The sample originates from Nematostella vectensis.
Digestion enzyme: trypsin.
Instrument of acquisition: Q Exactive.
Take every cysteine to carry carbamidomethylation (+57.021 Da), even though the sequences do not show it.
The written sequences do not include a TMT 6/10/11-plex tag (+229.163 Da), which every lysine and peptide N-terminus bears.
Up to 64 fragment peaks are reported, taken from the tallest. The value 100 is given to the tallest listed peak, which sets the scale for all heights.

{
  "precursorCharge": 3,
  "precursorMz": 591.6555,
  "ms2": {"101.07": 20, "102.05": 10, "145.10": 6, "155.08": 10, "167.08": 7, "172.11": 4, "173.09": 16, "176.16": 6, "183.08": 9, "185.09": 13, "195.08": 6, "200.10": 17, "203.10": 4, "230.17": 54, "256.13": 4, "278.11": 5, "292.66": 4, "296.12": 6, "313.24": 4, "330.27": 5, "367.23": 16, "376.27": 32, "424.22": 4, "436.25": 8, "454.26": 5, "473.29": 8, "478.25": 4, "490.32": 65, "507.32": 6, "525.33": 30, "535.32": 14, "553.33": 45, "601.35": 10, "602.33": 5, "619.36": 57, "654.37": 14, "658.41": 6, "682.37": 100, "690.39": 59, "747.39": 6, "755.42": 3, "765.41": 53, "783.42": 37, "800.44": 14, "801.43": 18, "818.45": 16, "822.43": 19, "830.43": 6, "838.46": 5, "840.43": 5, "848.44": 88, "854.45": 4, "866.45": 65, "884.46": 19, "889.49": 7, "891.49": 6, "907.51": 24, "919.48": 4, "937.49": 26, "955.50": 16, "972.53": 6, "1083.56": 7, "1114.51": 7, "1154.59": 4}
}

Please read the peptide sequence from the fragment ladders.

Precursor neutral mass is 1771.945 Da (m/z 591.6555, charge state 3+).

y-ion ladder, read starting at the C-terminus, from H2O plus a proton (19.018):
y1 376.27: +357.25 = K(+229.16)
y2 490.32: +114.05 = N
y3 619.36: +129.04 = E
y4 690.39: +71.03 = A
y5 818.45: +128.06 = Q
y6 889.49: +71.04 = A
Going from the last y ion to the whole peptide (MH+): 883.46 = residues not identified by this step

b series (read from the N-terminus; start 1.007, a proton):
b1 367.23: +366.22 = H with the terminal +229.16
b2 454.26: +87.03 = S
b3 553.33: +99.07 = V
b4 682.37: +129.04 = E
b5 783.42: +101.05 = T
b6 884.46: +101.04 = T
b7 955.50: +71.04 = A
b8 1083.56: +128.06 = Q
b9 1154.59: +71.03 = A
From the final b ion to the whole peptide (MH+ minus water): 600.35 = residues not identified by this step

It matches HSVETTAQAENK, which is 1771.947 Da by calculation.

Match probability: 99%
Peak labels: 101.07 -> imm(Q) | 102.05 -> imm(E) | 145.10 -> TA-CO internal | 155.08 -> TA-H2O internal | 172.11 -> AQ-CO internal | 173.09 -> TA internal | 185.09 -> TT-H2O internal | 200.10 -> AQ internal | 203.10 -> TT internal | 230.17 -> intact tag | 367.23 -> b1 | 376.27 -> y1 | 436.25 -> b2-H2O | 454.26 -> b2 | 473.29 -> y2-NH3 | 478.25 -> b7++ | 490.32 -> y2 | 525.33 -> a3 | 535.32 -> b3-H2O | 553.33 -> b3 | 601.35 -> y3-H2O | 602.33 -> y3-NH3 | 619.36 -> y3 | 654.37 -> a4 | 682.37 -> b4 | 690.39 -> y4 | 755.42 -> a5 | 765.41 -> b5-H2O | 783.42 -> b5 | 800.44 -> y5-H2O | 801.43 -> y5-NH3 | 818.45 -> y5 | 866.45 -> b6-H2O | 884.46 -> b6 | 889.49 -> y6 | 937.49 -> b7-H2O | 955.50 -> b7 | 972.53 -> y7-H2O | 1083.56 -> b8 | 1154.59 -> b9